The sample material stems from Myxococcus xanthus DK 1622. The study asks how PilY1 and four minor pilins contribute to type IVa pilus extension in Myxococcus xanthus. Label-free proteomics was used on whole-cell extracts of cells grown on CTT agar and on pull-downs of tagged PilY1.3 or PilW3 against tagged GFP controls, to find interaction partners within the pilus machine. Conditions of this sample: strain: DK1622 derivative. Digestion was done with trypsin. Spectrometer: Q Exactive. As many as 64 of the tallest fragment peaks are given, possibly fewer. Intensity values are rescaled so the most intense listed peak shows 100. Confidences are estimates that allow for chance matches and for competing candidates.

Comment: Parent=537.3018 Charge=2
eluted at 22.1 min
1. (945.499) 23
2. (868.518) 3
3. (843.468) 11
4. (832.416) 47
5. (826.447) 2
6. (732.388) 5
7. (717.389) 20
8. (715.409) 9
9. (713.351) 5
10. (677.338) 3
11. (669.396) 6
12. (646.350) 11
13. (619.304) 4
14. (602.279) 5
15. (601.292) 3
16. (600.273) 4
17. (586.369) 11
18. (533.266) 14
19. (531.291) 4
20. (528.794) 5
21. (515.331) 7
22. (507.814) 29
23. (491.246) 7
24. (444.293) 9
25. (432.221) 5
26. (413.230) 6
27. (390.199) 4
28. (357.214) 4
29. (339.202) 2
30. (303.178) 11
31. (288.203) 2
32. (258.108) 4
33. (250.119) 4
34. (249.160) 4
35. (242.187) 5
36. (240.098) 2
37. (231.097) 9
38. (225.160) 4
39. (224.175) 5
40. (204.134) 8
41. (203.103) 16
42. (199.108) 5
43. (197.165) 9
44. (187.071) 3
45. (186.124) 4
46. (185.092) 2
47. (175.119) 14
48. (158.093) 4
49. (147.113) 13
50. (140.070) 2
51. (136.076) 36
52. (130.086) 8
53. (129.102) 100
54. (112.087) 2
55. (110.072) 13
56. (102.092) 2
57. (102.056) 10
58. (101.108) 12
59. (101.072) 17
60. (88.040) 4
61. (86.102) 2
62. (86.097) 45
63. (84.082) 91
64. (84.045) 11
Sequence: KLDALTEAGR (99%)
Formula: C45H80N14O16 | Calculated mass: 1072.5877 Da | Precursor mass error: +1.3 ppm | Bond coverage: 8 of 9 | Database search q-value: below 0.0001 | From protein: methylmalonyl-CoA mutase (mutB, Q1DA39) | Precursor neutral mass: 1072.589 Da
Fragment matches: {"y1": 175.119, "y3": 303.178, "y4": 432.221, "y5": 533.266, "y6": 646.350, "y7": 717.389, "y8": 832.416, "y9": 945.499, "b2": 242.187, "b3": 357.214, "y1-NH3": 158.093, "b2-H2O": 224.175, "b2-NH3": 225.160, "b3-H2O": 339.202, "a1": 101.108, "prec-NH3(2+)": 528.794, "int(EAG-H2O)": 240.098, "int(EAG)": 258.108, "immonium E-H2O": 84.045, "immonium K-NH3": 84.082, "immonium L/I": 86.097, "immonium D": 88.040, "immonium E": 102.056, "immonium R-NH3": 112.087}